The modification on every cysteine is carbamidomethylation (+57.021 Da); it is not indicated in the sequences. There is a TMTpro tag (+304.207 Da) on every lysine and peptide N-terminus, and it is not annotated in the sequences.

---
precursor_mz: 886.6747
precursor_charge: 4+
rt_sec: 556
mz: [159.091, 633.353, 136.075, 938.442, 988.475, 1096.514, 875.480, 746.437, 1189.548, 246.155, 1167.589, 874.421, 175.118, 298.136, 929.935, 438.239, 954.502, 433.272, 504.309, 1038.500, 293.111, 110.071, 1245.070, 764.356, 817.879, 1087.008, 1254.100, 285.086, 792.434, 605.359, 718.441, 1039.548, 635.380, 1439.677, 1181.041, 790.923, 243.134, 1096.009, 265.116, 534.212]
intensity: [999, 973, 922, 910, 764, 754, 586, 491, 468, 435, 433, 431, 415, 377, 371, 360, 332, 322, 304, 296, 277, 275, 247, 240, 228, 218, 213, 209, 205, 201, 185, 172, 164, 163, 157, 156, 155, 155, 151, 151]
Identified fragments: {"175.118": "y1 +R", "246.155": "y2 +A", "764.356": "y6", "938.442": "y15 2+", "1038.500": "y17 2+ +TV", "1096.009": "y18 2+ +D", "433.272": "b1 +Q", "504.309": "b2 +A", "633.353": "b3 +E", "746.437": "b4 +L", "875.480": "b5 +E", "1167.589": "b7 +YE", "929.935": "y15-NH3 2+", "1087.008": "y18-H2O 2+", "1245.070": "y20-NH3 2+", "605.359": "a3", "718.441": "a4", "243.134": "internal EL", "265.116": "internal EY-CO", "293.111": "internal EY", "136.075": "Y immonium", "159.091": "W immonium"}
Peptide call: QAELEYEWDTVELQQEEQARPEYEAR - 90%
Modifications: only the fixed ones; Elemental formula: C148[13C]7H232N38[15N]2O55; Calculated monoisotopic mass: 3542.6762 Da; Precursor error: -1.8 ppm; Matched intensity: 62%; Bond coverage: 12 of 25; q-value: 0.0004; Precursor neutral mass: 3542.670 Da

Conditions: Biological source: Homo sapiens. The sample: run type: fraction series; material: spinal cord tissue; extract: high-pH reversed-phase peptide fraction; fraction: 28. Proteolysis: trypsin. Measured on Orbitrap Astral (HCD).